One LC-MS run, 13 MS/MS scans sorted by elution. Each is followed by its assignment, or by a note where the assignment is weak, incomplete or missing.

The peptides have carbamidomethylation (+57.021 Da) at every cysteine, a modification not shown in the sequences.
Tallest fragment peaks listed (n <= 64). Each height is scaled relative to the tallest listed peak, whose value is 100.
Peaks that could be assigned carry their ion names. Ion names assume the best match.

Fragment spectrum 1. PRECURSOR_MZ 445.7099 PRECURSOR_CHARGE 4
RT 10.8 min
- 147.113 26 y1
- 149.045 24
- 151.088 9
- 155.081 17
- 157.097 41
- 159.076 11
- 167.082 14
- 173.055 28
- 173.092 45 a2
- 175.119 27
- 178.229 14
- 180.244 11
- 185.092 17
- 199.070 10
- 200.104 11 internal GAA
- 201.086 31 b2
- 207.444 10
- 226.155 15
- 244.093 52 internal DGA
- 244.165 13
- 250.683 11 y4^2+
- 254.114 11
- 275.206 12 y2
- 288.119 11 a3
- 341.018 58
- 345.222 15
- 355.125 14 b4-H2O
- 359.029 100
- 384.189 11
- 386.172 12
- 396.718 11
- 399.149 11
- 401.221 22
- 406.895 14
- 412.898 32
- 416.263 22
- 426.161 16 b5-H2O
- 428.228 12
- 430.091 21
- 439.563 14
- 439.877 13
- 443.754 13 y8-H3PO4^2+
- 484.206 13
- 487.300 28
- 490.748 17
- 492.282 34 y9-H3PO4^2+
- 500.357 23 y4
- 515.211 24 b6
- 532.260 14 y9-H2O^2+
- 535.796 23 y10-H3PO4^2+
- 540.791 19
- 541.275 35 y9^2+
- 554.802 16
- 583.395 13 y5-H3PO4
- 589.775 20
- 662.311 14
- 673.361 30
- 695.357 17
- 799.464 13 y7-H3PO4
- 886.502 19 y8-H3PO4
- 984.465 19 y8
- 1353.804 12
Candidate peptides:
  AEDGAAPSPSSET(+79.97)PKKK, 0.85
  AEDGAAPSPSS(+79.97)ETPKKK, 0.10
The site of the modification is ambiguous.
Cleavages seen: 7 of 16

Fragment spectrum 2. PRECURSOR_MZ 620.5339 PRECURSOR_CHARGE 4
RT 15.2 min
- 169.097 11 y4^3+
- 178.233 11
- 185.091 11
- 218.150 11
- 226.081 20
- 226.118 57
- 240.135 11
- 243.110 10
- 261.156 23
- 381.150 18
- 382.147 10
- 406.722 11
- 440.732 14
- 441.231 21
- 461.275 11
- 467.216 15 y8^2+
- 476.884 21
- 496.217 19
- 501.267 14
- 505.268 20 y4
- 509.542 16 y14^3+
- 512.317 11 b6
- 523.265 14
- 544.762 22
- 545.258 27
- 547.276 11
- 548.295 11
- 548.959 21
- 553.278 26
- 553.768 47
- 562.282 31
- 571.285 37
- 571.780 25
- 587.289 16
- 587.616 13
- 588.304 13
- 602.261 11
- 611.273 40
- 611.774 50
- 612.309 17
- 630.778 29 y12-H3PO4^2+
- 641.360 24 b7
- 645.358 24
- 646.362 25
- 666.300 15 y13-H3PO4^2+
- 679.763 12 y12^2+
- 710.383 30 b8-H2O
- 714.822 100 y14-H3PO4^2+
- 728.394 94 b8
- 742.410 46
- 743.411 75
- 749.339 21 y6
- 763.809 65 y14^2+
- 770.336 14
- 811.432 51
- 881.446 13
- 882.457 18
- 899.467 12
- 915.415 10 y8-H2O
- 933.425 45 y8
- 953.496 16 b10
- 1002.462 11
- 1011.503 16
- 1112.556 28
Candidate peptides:
  KLAAGAESPQPASGNS(+79.97)PSEDDRSK, 0.75
  KLAAGAESPQPAS(+79.97)GNSPSEDDRSK, 0.15
The site of the modification is ambiguous.
Another precursor seems to contribute: KTEAPAAAGPEAK (2+, m/z 620.83): y2 218.150, y5 501.267, y9 811.432, y11 1011.503, y12 1112.556

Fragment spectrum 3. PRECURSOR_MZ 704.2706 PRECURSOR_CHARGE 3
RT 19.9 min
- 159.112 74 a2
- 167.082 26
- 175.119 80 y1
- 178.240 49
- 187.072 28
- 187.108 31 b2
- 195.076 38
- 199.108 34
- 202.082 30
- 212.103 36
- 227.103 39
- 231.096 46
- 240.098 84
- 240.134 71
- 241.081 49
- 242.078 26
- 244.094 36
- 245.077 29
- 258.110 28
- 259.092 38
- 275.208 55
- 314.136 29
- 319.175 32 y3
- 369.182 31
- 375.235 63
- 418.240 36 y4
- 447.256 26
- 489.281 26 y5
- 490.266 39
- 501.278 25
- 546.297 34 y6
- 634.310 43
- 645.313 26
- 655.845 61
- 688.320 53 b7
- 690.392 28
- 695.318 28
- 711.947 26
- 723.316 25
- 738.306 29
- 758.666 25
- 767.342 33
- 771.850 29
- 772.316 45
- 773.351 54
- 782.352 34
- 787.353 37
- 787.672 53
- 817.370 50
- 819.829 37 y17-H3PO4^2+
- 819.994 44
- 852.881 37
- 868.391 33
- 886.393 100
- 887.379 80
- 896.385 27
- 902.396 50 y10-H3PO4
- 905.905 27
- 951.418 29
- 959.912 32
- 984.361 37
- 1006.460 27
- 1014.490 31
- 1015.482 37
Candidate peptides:
  SVSTPSEAGS(+79.97)QDS(+79.97)GDGAVGSR, 0.30
  SVST(+79.97)PSEAGSQDS(+79.97)GDGAVGSR, 0.25
  SVSTPS(+79.97)EAGSQDS(+79.97)GDGAVGSR, 0.25
  SVS(+79.97)TPSEAGSQDS(+79.97)GDGAVGSR, 0.05
The site of the modification is ambiguous.

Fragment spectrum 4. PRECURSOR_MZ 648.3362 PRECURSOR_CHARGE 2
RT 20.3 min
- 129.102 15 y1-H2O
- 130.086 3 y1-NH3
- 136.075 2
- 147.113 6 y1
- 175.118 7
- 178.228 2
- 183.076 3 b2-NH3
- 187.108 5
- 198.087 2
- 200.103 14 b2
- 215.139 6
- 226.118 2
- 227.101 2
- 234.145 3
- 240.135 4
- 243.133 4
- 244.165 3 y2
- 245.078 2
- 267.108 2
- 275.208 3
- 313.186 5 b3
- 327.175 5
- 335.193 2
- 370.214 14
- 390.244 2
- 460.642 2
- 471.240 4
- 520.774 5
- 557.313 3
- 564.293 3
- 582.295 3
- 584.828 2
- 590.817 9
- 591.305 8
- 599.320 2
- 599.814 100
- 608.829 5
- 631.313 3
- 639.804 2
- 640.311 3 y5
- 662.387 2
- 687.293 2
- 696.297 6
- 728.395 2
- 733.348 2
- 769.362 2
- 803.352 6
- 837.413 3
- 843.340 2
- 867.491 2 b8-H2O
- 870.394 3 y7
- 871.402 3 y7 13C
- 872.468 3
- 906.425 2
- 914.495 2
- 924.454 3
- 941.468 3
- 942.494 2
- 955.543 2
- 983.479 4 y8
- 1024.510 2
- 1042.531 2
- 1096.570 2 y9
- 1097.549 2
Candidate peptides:
  AQIITEKTS(+79.97)PK, 0.60
  AQIITEKT(+79.97)SPK, 0.35
The site of the modification is ambiguous.

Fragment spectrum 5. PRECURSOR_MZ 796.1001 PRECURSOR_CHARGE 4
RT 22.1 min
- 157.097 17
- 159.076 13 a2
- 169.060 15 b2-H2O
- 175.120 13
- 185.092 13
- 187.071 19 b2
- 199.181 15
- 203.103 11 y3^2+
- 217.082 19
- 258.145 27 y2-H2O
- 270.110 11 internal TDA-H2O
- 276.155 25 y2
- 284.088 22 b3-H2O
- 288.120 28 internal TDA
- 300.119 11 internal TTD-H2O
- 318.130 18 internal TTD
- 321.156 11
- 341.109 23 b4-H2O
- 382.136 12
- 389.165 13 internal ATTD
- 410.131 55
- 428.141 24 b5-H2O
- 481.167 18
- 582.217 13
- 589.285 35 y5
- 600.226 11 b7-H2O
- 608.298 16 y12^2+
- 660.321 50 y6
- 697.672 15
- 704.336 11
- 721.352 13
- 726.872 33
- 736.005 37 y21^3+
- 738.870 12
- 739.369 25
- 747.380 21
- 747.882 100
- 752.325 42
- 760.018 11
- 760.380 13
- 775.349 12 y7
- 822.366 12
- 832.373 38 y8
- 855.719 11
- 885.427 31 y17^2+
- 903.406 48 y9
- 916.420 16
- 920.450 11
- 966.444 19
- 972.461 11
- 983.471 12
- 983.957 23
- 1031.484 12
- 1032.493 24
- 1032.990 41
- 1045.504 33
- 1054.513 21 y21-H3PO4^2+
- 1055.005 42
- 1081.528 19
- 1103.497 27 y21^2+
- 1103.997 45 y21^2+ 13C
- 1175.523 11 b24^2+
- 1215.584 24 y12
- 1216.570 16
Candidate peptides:
  EGDGSATTDAAPATS(+79.97)PKAEEPSKAGDAPSEEK, 0.75
  EGDGSATTDAAPAT(+79.97)SPKAEEPSKAGDAPSEEK, 0.10
The site of the modification is ambiguous.

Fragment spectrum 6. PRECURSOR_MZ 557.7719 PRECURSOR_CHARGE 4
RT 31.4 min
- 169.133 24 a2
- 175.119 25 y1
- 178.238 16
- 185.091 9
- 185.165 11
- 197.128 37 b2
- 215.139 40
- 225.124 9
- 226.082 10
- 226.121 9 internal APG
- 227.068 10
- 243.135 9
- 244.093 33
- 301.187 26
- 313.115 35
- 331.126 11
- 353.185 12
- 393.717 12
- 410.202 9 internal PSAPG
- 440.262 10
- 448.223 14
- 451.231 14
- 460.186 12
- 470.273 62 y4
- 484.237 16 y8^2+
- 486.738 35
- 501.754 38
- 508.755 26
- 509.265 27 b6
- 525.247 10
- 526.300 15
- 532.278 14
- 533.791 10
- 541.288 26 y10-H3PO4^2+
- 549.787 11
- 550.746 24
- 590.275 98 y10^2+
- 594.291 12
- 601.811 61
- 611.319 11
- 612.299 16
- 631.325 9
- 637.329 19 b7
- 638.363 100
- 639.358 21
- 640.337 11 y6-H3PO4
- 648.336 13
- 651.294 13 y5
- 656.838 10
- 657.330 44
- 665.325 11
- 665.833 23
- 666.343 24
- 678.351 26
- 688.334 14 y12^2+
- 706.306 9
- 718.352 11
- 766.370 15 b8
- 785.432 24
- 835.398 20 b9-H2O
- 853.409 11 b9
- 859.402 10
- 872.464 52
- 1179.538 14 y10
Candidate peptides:
  VPSAPGQESPVPDTKST(+79.97)PPTR, 0.80
  VPSAPGQESPVPDTKS(+79.97)TPPTR, 0.15
The site of the modification is ambiguous.

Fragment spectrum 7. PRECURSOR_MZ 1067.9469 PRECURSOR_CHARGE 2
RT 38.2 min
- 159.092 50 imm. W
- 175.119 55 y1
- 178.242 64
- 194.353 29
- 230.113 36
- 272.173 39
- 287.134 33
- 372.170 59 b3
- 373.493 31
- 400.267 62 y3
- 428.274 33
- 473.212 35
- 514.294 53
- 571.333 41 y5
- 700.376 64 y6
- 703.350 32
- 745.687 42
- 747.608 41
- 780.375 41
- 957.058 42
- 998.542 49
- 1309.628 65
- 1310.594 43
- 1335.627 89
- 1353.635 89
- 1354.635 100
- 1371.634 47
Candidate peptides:
  WGQT(+79.97)LPTTSS(+79.97)TDEGNPKR, 0.15
  WGQT(+79.97)LPTTS(+79.97)STDEGNPKR, 0.15
  WGQT(+79.97)LPT(+79.97)TSSTDEGNPKR, 0.10
  WGQT(+79.97)LPTTSST(+79.97)DEGNPKR, 0.10
The site of the modification is ambiguous.

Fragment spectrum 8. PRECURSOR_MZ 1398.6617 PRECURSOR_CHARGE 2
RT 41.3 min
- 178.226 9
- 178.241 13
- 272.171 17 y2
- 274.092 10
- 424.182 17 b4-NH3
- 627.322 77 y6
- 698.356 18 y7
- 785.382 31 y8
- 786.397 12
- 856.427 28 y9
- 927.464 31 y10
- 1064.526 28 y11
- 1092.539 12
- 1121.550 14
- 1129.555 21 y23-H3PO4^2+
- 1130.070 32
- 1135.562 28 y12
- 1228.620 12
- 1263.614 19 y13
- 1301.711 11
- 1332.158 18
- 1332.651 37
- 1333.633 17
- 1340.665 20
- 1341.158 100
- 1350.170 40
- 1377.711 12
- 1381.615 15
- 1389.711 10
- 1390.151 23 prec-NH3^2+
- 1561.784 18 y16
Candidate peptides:
  QPSQPTTS(+79.97)QSLGQLQAHAASAPGSNPR, 0.30
  QPSQPTTSQS(+79.97)LGQLQAHAASAPGSNPR, 0.25
  QPSQPTT(+79.97)SQSLGQLQAHAASAPGSNPR, 0.15
  QPSQPT(+79.97)TSQSLGQLQAHAASAPGSNPR, 0.15
The site of the modification is ambiguous.

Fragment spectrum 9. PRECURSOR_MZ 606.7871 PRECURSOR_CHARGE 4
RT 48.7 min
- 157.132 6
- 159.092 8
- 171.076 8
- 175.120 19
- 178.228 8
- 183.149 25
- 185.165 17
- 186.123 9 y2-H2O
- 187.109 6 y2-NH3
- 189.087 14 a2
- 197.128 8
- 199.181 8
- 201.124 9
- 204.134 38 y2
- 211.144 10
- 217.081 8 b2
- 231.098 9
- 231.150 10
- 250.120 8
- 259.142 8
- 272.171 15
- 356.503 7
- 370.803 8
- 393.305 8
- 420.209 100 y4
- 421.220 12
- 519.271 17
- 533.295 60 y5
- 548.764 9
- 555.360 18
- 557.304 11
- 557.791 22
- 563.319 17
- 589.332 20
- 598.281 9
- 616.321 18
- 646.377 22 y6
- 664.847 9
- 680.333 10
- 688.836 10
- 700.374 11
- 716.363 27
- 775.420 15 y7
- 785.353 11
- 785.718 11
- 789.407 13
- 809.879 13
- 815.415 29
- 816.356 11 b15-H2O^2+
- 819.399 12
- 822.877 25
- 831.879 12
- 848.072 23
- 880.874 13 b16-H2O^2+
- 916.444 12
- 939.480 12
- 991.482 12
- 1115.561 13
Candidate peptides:
  ESTESS(+79.97)PGKHLVTSEELISEGK, 0.60
  ESTES(+79.97)SPGKHLVTSEELISEGK, 0.15
  EST(+79.97)ESSPGKHLVTSEELISEGK, 0.05
The site of the modification is ambiguous.

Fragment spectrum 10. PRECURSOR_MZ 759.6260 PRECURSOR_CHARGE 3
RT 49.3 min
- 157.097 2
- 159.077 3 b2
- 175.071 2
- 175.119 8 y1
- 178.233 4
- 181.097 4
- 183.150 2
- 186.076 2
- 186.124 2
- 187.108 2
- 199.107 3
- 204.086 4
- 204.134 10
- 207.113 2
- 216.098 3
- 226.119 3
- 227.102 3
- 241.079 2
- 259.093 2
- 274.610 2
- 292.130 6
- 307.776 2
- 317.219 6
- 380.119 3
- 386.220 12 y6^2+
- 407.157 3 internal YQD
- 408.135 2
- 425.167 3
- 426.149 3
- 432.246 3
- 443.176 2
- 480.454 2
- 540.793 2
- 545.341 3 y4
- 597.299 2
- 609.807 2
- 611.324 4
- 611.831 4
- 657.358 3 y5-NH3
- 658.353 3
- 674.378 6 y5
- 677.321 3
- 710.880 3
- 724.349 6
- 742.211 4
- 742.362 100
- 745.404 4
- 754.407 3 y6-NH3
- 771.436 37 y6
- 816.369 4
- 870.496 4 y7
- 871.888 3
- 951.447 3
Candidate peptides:
  SAYQDYDS(+79.97)DS(+79.97)DVPEELKR, 0.15
  SAY(+79.97)QDYDS(+79.97)DSDVPEELKR, 0.15
  SAYQDY(+79.97)DS(+79.97)DSDVPEELKR, 0.15
  SAY(+79.97)QDYDSDS(+79.97)DVPEELKR, 0.10
The site of the modification is ambiguous.

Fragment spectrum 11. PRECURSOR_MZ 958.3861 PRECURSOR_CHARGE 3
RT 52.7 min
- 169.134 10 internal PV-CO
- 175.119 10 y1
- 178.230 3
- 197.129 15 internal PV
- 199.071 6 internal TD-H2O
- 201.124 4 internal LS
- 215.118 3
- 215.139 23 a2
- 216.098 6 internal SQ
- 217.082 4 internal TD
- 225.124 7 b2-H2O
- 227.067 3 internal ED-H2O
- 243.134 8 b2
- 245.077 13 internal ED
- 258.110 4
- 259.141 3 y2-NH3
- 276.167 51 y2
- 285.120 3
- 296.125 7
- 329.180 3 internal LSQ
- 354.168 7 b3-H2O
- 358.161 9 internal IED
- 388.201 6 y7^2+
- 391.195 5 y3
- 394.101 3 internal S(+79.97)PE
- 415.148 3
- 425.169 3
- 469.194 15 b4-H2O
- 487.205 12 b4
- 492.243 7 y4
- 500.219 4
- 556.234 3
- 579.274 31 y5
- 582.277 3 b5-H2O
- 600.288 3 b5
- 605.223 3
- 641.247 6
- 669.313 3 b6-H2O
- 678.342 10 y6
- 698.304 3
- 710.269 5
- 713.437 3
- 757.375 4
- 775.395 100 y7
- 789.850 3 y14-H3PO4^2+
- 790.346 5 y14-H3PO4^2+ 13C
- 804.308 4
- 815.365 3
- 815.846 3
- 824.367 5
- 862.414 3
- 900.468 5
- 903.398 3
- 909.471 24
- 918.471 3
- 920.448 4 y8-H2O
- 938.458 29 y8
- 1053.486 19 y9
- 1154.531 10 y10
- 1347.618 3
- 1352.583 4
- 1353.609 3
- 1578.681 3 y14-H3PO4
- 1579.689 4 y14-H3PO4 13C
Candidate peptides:
  EIEDLSQSQS(+79.97)PES(+79.97)ETDYPVSTDTR, 0.65
  EIEDLSQS(+79.97)QSPES(+79.97)ETDYPVSTDTR, 0.20
  EIEDLS(+79.97)QSQSPES(+79.97)ETDYPVSTDTR, 0.05
The site of the modification is ambiguous.

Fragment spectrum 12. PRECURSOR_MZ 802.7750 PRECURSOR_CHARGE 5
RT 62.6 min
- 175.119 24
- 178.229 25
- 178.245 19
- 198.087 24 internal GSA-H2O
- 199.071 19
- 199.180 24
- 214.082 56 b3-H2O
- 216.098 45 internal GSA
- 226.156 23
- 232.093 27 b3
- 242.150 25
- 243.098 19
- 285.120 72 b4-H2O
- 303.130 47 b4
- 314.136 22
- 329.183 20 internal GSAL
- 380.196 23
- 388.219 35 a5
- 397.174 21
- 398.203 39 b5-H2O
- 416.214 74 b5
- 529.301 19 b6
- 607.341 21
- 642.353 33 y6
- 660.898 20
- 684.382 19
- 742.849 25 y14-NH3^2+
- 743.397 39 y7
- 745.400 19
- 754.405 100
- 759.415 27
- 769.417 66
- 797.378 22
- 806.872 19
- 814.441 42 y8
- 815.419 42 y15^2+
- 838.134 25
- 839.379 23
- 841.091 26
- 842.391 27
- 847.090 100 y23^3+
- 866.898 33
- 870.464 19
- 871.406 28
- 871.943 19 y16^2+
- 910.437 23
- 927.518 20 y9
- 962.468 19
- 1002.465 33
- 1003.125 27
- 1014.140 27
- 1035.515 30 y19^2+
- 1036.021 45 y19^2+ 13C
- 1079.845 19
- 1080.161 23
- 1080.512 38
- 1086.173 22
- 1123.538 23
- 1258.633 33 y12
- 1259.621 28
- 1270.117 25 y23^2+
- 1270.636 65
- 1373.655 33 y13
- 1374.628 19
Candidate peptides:
  SGSALLQS(+79.97)QSSTEDPKDEPTELKQDSEDLATHSSALK, 0.30
  SGSALLQSQS(+79.97)STEDPKDEPTELKQDSEDLATHSSALK, 0.25
  SGSALLQSQSS(+79.97)TEDPKDEPTELKQDSEDLATHSSALK, 0.20
  SGSALLQSQSST(+79.97)EDPKDEPTELKQDSEDLATHSSALK, 0.10
The site of the modification is ambiguous.

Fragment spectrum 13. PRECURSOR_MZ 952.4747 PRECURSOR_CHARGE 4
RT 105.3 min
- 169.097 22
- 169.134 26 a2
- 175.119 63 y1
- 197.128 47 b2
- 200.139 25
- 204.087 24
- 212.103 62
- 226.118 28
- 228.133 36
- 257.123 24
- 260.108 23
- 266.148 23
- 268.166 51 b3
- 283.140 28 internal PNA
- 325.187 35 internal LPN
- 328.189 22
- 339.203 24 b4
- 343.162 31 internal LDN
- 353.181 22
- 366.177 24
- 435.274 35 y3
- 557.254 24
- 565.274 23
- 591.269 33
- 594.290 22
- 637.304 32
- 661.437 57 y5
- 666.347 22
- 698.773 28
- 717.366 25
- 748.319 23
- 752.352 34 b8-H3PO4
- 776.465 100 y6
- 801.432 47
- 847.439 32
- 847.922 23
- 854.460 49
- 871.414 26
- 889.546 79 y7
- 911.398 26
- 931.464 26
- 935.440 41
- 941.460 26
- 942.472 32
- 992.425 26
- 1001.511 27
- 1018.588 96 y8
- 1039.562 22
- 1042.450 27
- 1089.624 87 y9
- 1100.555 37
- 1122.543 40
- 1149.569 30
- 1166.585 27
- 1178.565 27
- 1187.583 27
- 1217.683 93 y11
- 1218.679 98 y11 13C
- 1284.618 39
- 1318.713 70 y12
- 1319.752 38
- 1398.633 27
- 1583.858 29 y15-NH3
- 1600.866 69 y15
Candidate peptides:
  PVAATNS(+79.97)ESAMQQVLDNLGSLPNATGAAELDLIFLR, 0.35
  PVAATNSES(+79.97)AMQQVLDNLGSLPNATGAAELDLIFLR, 0.30
  PVAAT(+79.97)NSESAMQQVLDNLGSLPNATGAAELDLIFLR, 0.20
The site of the modification is ambiguous.

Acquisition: Species of origin: Mus musculus. The sample: strain: C57; material: sensorimotor cortex homogenate; treatment: monomeric alpha-synuclein (control); time: 3 months post-injection; extract: phosphopeptide enrichment (PolyMAC). enzyme=trypsin. The instrument in this experiment was Orbitrap Fusion Lumos; ions were fragmented by HCD.